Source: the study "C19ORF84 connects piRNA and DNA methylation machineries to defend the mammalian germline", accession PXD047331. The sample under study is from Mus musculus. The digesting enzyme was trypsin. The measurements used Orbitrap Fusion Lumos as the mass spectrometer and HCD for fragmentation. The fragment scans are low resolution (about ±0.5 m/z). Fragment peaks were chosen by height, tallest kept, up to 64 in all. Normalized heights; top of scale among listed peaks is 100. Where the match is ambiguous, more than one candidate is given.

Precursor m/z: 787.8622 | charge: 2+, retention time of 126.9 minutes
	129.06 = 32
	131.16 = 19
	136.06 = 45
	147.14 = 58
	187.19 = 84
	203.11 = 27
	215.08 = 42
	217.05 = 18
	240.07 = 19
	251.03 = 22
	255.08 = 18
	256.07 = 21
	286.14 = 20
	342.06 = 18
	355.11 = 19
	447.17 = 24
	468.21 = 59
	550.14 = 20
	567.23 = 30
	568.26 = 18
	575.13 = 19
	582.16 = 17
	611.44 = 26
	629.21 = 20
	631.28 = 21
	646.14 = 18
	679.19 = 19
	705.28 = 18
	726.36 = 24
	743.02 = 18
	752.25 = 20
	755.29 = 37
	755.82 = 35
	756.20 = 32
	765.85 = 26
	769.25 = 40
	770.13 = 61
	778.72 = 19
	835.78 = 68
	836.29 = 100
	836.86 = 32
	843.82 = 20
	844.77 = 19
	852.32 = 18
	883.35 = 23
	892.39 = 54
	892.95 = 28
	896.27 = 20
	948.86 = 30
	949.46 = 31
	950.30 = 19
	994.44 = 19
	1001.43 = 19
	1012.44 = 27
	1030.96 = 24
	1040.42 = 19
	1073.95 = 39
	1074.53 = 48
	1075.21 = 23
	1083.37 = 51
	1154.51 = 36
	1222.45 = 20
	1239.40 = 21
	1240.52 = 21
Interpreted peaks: {"147.14": "a2", "256.07": "b3-H2O", "752.25": "y6-H2O", "770.13": "y6", "778.72": "p-H2O^2+", "883.35": "y7", "994.44": "y8-H2O", "1012.44": "y8", "1083.37": "y9", "1154.51": "y10"}
Matches: {"SSVFAAEIM[Oxidation]DAFDR": 0.90}
Chemical formula: C68H103N17O24S; Error: +1.0 ppm; Matched intensity: 18%; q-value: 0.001; Protein: Bcl-2-related ovarian killer protein (Bok, O35425); Taxon: Mus musculus; Measured neutral mass: 1573.710 Da; Order not shown by the fragments: S1-F4, M9-R14